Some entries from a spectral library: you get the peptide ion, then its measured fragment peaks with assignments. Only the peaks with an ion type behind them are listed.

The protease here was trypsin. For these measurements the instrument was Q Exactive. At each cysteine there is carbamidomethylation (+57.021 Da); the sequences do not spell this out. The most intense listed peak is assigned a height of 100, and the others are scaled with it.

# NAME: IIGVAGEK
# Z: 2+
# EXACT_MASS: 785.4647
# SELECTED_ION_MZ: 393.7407
mass  rel_int  ion
102.056  5  immonium E
129.066  6  internal-AG
129.103  62  y1-H2O
130.087  23  y1-NH3
147.113  47  y1
157.098  17  internal-GV
159.078  2  internal-GE-CO
171.114  5  internal-IG
187.071  9  internal-GE
199.181  83  a2
227.175  9  b2
228.135  11  internal-GVA
258.109  9  internal-AGE
258.145  19  y2-H2O
270.181  3  internal-IGV
276.157  13  y2
284.197  2  b3
285.156  7  internal-GVAG
315.167  23  y3-H2O
333.177  45  y3
386.205  12  y4-H2O
404.216  64  y4
503.281  9  y5
560.306  100  y6
673.388  32  y7
//
Conf.: secure

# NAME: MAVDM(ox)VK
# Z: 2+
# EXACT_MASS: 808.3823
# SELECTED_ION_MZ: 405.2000
mass  rel_int  ion
104.054  99  immonium M
129.103  100  y1-H2O
130.087  49  y1-NH3
147.113  49  y1
175.090  57  a2
246.181  12  y2
286.140  18  internal-AVD
329.221  19  y3-CH4SO
362.138  20  internal-VDM(ox)
393.217  11  y3
433.173  5  internal-AVDM(ox)
444.248  28  y4-CH4SO
508.246  21  y4
543.318  34  y5-CH4SO
607.311  20  y5
614.353  49  y6-CH4SO
678.349  19  y6
//
Conf.: secure